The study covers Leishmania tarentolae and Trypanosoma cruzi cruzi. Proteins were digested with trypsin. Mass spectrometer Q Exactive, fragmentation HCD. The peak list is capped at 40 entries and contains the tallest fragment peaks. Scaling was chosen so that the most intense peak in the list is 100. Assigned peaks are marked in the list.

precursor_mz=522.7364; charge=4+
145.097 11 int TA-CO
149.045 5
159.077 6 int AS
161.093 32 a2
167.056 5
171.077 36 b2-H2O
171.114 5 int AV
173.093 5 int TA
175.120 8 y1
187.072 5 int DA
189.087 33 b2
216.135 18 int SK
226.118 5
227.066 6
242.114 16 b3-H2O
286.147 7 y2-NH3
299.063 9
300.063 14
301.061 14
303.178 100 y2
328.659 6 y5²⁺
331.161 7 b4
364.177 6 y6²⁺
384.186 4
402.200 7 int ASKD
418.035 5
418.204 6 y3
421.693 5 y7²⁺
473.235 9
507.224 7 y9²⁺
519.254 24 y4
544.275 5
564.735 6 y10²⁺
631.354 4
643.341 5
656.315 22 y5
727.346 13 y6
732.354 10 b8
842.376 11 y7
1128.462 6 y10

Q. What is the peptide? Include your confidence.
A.
1. STAASKDAVEDGNN[Deamidated]AHTDQR	firm, 98%

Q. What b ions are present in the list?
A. b2, b4 and b8.

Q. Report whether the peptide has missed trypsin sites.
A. 1 found, after K6.